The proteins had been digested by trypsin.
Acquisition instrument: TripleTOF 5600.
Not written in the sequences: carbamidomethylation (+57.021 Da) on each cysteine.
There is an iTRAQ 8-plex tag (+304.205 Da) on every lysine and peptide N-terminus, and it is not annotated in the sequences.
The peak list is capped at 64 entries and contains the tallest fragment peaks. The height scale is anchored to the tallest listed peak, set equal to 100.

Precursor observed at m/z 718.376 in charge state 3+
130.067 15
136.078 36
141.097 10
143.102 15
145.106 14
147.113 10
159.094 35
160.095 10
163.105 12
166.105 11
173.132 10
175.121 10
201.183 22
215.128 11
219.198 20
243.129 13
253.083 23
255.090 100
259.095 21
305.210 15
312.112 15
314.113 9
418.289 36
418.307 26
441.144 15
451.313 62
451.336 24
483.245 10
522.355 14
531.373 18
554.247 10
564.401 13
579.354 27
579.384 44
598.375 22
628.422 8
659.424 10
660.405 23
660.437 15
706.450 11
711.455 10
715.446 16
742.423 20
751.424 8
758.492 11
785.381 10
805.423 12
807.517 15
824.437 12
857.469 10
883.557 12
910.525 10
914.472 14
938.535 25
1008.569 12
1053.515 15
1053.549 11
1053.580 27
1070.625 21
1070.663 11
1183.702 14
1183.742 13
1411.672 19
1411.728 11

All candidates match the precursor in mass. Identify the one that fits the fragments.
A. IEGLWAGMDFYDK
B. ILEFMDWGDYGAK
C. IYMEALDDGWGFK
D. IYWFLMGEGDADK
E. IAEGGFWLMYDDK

B - ILEFMDWGDYGAK. Compare the matched b and y ions: 2 for A, 10 for B, 3 for C, 2 for D and 2 for E.

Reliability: 0.99
Fragment ions: 136.08 Y immonium, 159.09 W immonium, 305.21 tag ion, 418.29 b1, 451.31 y1, 522.36 y2, 531.37 b2, 579.38 y3, 660.41 b3, 742.42 y4, 857.47 y5, 910.53 a5, 914.47 y6, 938.54 b5, 1053.55 b6, 1411.67 b9